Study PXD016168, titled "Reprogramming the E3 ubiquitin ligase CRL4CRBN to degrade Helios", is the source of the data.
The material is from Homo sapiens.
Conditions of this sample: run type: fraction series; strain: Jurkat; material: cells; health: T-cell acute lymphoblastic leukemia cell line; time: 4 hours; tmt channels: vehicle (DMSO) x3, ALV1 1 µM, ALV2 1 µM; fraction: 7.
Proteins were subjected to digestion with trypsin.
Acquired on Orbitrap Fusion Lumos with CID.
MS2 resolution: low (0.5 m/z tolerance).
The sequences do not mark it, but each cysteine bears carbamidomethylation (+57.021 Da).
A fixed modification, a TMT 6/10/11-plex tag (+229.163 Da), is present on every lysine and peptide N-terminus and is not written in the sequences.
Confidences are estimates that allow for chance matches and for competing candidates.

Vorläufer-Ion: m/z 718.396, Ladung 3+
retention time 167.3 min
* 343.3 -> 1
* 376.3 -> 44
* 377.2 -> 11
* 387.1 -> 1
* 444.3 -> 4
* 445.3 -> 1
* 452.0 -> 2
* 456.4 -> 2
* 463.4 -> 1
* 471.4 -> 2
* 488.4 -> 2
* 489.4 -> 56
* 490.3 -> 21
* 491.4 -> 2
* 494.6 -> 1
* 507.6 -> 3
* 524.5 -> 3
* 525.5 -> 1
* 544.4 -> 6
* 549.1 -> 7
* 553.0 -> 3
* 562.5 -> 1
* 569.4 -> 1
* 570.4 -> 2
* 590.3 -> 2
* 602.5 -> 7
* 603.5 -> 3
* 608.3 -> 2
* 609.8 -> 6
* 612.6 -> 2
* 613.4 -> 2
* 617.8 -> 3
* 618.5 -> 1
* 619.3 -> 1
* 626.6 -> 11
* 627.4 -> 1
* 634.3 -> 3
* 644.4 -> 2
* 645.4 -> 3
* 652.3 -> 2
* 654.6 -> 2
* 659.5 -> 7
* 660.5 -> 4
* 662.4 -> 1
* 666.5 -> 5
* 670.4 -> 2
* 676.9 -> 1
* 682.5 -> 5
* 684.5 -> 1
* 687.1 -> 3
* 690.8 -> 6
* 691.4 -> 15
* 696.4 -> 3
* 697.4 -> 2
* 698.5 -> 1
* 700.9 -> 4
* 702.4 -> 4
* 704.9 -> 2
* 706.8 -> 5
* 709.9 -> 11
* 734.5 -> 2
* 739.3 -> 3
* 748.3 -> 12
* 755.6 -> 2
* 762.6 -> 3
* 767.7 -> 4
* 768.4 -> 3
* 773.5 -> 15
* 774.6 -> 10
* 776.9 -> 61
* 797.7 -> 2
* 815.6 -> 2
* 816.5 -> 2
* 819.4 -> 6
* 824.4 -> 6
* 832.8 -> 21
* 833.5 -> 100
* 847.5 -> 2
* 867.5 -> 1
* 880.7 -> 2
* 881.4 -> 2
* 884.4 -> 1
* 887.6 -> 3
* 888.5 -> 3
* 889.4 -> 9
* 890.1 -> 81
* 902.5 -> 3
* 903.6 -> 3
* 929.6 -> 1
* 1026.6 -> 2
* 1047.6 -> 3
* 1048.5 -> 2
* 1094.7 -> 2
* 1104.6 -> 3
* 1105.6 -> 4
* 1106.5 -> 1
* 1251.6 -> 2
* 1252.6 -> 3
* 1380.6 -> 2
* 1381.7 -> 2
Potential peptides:
#1 TISLENCGFEGGGLLK, 99%
Explained intensity: 43%; Bond coverage: 10 of 15; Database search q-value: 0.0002; Taxon: Homo sapiens; Precursor neutral mass: 2152.166 Da
Peak labels:
| m/z | ion |
|---|---|
| 376.3 | y1 |
| 489.4 | y2 |
| 602.5 | y3 |
| 659.5 | y4 |
| 902.5 | y7 |
| 444.3 | b2 |
| 644.4 | b4 |
| 887.6 | b6 |
| 1047.6 | b7 |
| 1104.6 | b8 |
| 1251.6 | b9 |
| 626.6 | b9^2 |
| 748.3 | b12^2 |
| 776.9 | b13^2 |
| 832.8 | b14^2 |
| 889.4 | b15^2 |
| 471.4 | y2-H2O |
| 773.5 | y6 or b5 |
| 377.2 | y1 M+1 |
| 445.3 | b2 M+1 |
| 490.3 | y2 M+1 |
| 603.5 | y3 M+1 |
| 660.5 | y4 M+1 |
| 1048.5 | b7 M+1 |